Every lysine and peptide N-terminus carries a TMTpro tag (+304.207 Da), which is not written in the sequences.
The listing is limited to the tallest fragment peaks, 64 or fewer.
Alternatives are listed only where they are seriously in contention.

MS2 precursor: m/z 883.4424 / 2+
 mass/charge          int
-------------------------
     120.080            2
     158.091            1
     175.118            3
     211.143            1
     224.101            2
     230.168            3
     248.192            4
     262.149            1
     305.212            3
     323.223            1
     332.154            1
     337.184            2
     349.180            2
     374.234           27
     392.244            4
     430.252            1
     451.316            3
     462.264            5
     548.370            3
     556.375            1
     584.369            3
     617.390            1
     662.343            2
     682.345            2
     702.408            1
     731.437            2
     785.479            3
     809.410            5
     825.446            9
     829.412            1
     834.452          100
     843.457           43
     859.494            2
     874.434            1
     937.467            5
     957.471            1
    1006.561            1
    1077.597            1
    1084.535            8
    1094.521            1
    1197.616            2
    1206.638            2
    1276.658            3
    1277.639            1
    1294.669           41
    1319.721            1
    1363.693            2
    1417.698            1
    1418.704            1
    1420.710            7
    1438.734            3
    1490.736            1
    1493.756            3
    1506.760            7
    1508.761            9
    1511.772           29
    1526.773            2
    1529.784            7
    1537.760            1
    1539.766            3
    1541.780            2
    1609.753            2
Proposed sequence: S[+79.9663]PLFQFAEISSR - confident, 99%
Mods: phosphorylation on S1 | Monoisotopic mass: 1764.8772 Da | Precursor mass error: -4.0 ppm | Matched intensity: 53% | Bonds covered: 10 of 11 | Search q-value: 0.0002 | Neutral mass: 1764.870 Da | Order not fixed by the main ion series: A7-E8
Fragment ions:
  120.080 immonium F
  158.091 y1-NH3
  175.118 y1
  211.143 int PL
  262.149 y2
  305.212 intact tag
  332.154 y3-NH3
  349.180 y3
  462.264 y4
  584.369 b3-H3PO4
  662.343 y6
  682.345 b3
  731.437 b4-H3PO4
  809.410 y7
  829.412 b4
  834.452 precursor-H3PO4^2
  859.494 b5-H3PO4
  874.434 precursor-H2O^2
  937.467 y8
  957.471 b5
  1006.561 b6-H3PO4
  1077.597 b7-H3PO4
  1084.535 y9
  1197.616 y10
  1206.638 b8-H3PO4
  1276.658 y11-H2O
  1277.639 y11-NH3
  1294.669 y11
  1319.721 b9-H3PO4
  1417.698 b9
  1418.704 b9+i

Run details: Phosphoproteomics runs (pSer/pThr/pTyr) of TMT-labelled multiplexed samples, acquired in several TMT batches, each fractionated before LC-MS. Sample conditions: fraction: 5. Proteins were digested with trypsin. MS2 fragmentation method: HCD.